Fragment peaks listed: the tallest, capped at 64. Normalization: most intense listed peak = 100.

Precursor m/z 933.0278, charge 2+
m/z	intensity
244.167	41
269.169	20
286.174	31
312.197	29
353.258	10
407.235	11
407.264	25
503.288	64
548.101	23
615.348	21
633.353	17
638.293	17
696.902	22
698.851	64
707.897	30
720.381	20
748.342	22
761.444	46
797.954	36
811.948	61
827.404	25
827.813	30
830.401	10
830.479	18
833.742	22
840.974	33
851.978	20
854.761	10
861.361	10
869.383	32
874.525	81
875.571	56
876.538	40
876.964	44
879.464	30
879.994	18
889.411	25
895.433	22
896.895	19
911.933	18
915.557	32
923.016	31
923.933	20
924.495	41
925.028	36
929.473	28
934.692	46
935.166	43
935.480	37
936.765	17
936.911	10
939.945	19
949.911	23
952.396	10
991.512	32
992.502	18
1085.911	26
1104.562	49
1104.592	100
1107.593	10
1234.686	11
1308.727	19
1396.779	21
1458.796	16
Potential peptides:
#1 ALTLAYKLPLGSTEYPK: 90%
PTMs: none; Monoisotopic mass: 1864.0346 Da; Mass error: +3.5 ppm; Matched intensity: 25%; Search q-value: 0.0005; Protein: Bile salt-activated lipase (CEL, P30122); Protein positions: 283-299; Order not fixed by the main ion series: A1-L2, L4-Y6, P9-E14, P16-K17
Peaks accounted for:
244.167	41	y2
269.169	20	?
286.174	31	b3
312.197	29	?
353.258	10	?
407.235	11	y3
407.264	25	?
503.288	64	?
548.101	23	?
615.348	21	b6-H2O
633.353	17	b6
638.293	17	?
696.902	22	?
698.851	64	?
707.897	30	?
720.381	20	?
748.342	22	?
761.444	46	b7
797.954	36	?
811.948	61	?
827.404	25	?
827.813	30	?
830.401	10	?
830.479	18	?
833.742	22	?
840.974	33	y15^2
851.978	20	?
854.761	10	?
861.361	10	?
869.383	32	?
874.525	81	b8
875.571	56	?
876.538	40	?
876.964	44	?
879.464	30	?
879.994	18	?
889.411	25	?
895.433	22	?
896.895	19	?
911.933	18	?
915.557	32	?
923.016	31	?
923.933	20	?
924.495	41	precursor-NH3^2
925.028	36	?
929.473	28	?
934.692	46	?
935.166	43	?
935.480	37	?
936.765	17	?
936.911	10	?
939.945	19	?
949.911	23	?
952.396	10	?
991.512	32	y9
992.502	18	?
1085.911	26	?
1104.562	49	?
1104.592	100	y10
1107.593	10	?
1234.686	11	?
1308.727	19	?
1396.779	21	?
1458.796	16	b14

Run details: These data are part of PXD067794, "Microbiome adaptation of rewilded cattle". Organism: Bos taurus. Sample details: material: feces; setting: rewilded free-ranging herd, forest and coastal foraging; extract: microbial cell protein, in-gel tryptic digest. Digestion: trypsin. Data were collected on timsTOF Pro.